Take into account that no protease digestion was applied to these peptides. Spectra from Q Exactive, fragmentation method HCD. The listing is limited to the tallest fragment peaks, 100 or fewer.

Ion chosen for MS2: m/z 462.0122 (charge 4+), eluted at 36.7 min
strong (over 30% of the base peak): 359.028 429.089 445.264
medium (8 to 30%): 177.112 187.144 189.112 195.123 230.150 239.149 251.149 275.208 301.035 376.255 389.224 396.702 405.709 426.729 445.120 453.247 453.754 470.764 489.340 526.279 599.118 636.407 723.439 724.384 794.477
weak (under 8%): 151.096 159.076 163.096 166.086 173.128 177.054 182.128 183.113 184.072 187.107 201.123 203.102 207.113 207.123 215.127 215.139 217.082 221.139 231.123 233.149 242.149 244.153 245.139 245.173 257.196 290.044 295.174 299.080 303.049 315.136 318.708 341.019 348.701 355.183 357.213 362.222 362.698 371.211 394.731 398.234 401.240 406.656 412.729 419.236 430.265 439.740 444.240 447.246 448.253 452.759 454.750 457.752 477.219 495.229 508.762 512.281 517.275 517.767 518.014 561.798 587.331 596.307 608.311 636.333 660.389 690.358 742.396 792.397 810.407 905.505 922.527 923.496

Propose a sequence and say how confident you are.
NDKHITTLQASFLTKK, 99%

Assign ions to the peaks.
245.173 = y4++; 257.196 = y2-H2O+; 275.208 = y2+; 318.708 = y5++; 355.183 = b6++; 362.222 = y6++; 376.255 = y3+; 396.702 = b7-H2O++; 405.709 = b7++; 453.247 = b8-H2O++; 457.752 = prec-NH3++++; 477.219 = b4-H2O+; 489.340 = y4+; 495.229 = b4+; 517.275 = b9-H2O++; 517.767 = b9-NH3++; 526.279 = b9++; 561.798 = b10++; 596.307 = b11-H2O++; 608.311 = b5+; 636.407 = y5+; 723.439 = y6+; 792.397 = b7-H2O+; 794.477 = y7+; 810.407 = b7+; 905.505 = y8-NH3+; 922.527 = y8+; 923.496 = b8+